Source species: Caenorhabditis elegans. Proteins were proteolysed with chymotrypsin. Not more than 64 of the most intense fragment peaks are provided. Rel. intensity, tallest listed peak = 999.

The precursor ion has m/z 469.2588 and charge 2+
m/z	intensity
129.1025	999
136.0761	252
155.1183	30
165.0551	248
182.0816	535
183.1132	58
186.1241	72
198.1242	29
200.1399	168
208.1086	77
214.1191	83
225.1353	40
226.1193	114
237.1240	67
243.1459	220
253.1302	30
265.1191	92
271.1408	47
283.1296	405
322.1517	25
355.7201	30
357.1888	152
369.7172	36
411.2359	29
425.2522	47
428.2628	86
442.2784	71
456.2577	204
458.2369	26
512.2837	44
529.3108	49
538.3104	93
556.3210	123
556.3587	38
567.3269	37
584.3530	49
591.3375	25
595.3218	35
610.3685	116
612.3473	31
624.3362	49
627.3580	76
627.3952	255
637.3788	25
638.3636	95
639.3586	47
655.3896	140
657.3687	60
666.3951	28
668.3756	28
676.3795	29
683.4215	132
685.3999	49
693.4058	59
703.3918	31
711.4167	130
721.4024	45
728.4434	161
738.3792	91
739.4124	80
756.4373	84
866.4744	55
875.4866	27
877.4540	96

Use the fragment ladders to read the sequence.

Precursor (2+) at m/z 469.2588: neutral mass 936.503 Da.

The y series is read from the C-terminus and starts from water plus a proton (19.018):
y1 182.0816: +163.0638 = Y
y2 283.1296: +101.0480 = T
y 624.3362: +341.2066 = a gap (residues unknown)
y 738.3792: +114.0430 = N
y 866.4744: +128.0952 = K
Final y -> MH+: 71.04 = A

b series, read from the N-terminus, starting from a proton (1.007):
b2 200.1399: +199.1326 = a gap that fits A + K (order open)
b4 442.2784: +242.1385 = a gap that fits E + L/I, or K + N (order open)
b5 556.3210: +114.0426 = N
b6 655.3896: +99.0686 = V
b7 756.4373: +101.0477 = T
MH+ - H2O - last b ion: 163.06 = Y

Across the two ladders, b 442.2784 to the complement of y 624.3362: 128.10 = K

The peptide matched here is AKNKNVTY; its mass is calculated as 936.503 Da.

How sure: 0.99
Annotated peaks: 136.08 = Y immonium, 182.08 = y1, 183.11 = b2-NH3, 200.14 = b2, 265.12 = y2-H2O, 283.13 = y2, 357.19 = int. NKN, 369.72 = b7-H2O++, 425.25 = b4-NH3, 442.28 = b4, 456.26 = int. NKNV, 538.31 = b5-H2O, 556.32 = b5, 624.34 = y5, 627.40 = a6, 637.38 = b6-H2O, 638.36 = b6-NH3, 655.39 = b6, 728.44 = a7, 738.38 = y6, 739.41 = b7-NH3, 756.44 = b7, 866.47 = y7